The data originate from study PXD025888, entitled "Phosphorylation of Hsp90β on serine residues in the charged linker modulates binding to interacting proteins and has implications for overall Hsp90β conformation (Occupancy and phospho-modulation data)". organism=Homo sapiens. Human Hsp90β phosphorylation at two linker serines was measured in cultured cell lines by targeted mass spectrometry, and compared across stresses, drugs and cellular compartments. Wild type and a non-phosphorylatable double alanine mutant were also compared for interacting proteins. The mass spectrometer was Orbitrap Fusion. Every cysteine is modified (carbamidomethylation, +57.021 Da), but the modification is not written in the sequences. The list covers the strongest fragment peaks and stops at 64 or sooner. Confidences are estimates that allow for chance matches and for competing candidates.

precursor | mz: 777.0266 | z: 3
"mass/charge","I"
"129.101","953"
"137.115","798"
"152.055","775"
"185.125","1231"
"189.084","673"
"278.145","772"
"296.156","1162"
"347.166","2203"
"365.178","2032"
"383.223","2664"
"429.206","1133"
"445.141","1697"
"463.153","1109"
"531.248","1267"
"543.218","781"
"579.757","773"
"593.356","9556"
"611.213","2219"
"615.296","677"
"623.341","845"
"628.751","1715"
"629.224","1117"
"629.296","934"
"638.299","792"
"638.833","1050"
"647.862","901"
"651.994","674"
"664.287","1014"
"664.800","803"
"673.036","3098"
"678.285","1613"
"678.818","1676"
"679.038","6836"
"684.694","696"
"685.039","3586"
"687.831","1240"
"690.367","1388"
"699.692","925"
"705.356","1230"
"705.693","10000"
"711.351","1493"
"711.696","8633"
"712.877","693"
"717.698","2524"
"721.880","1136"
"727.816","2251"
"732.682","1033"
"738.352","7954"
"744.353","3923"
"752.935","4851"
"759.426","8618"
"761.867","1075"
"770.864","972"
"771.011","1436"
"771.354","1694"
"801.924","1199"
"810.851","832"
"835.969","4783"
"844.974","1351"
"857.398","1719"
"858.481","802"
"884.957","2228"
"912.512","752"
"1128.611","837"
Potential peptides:
* ER[Label:13C(6)15N(4)]S[Phospho]PS[Phospho]PLR[Label:13C(6)15N(4)]GNVVPS[Phospho]PLPTR[Label:13C(6)15N(4)]	99%
Molecular formula: C71[13C]18H154N17[15N]12O36P3
Theoretical neutral mass: 2328.0572 Da
Intensity explained: 41%
Cleavages seen: 7 of 18
Species: Homo sapiens
Observed mass: 2328.058 Da
Order taken from the database: E1-R2, P4-S5, P6-V12, P13-S14, P15-L16, P17-T18
Assigned peaks: 185.125 = y1 | 383.223 = y3 | 593.356 = y5 | 857.398 = y7 | 429.206 = y7^2+ | 801.924 = y14^2+ | 296.156 = b2 | 463.153 = b3 | 759.426 = y7-H3PO4 | 752.935 = y14-H3PO4^2+ | 884.957 = y16-H3PO4^2+ | 278.145 = b2-H2O | 365.178 = b3-H3PO4 | 445.141 = b3-H2O | 629.224 = b5-H3PO4 | 543.218 = b8-H2O^2+ | 628.751 = b10-H2O^2+ | 638.299 = b11-H3PO4^2+ | 678.285 = b11-H2O^2+ | 687.831 = b12-H3PO4^2+ | 727.816 = b12-H2O^2+ | 744.353 = prec-H3PO4^3+ | 771.011 = prec-H2O^3+ | 771.354 = prec-H2O^3+ iso1